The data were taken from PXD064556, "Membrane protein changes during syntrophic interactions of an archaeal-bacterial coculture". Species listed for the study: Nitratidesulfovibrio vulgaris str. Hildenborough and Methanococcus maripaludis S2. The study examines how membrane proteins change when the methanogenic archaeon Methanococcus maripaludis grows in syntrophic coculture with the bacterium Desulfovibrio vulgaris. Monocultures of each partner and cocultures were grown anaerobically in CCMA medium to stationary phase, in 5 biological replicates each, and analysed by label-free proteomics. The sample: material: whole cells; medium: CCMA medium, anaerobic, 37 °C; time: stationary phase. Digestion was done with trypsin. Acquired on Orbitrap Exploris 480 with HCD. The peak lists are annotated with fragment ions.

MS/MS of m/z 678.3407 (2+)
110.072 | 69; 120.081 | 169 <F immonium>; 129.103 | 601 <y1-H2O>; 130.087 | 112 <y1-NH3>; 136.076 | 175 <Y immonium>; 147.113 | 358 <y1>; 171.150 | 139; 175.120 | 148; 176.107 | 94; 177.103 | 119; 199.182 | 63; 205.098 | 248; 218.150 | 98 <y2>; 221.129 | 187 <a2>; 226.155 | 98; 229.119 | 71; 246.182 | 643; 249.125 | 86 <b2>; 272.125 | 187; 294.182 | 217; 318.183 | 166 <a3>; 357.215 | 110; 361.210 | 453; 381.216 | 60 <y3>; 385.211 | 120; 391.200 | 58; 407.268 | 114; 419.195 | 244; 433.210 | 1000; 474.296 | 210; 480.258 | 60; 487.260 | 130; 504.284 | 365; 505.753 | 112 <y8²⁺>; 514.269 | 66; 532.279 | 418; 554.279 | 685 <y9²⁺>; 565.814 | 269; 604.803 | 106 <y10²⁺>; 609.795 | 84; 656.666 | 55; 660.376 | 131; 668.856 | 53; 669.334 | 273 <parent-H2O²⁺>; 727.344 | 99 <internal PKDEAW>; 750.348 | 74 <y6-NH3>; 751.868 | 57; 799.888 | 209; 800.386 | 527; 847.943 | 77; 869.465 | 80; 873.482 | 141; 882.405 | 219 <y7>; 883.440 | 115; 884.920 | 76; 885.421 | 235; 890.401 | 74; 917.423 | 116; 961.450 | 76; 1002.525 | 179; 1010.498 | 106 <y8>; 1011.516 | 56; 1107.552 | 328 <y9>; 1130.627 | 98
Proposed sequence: FTPKDEAWYAK (99%)
Share of listed intensity explained: 33% | Organism: Nitratidesulfovibrio vulgaris | Precursor neutral mass: 1354.667 Da | Order not shown by the fragments: D5-W8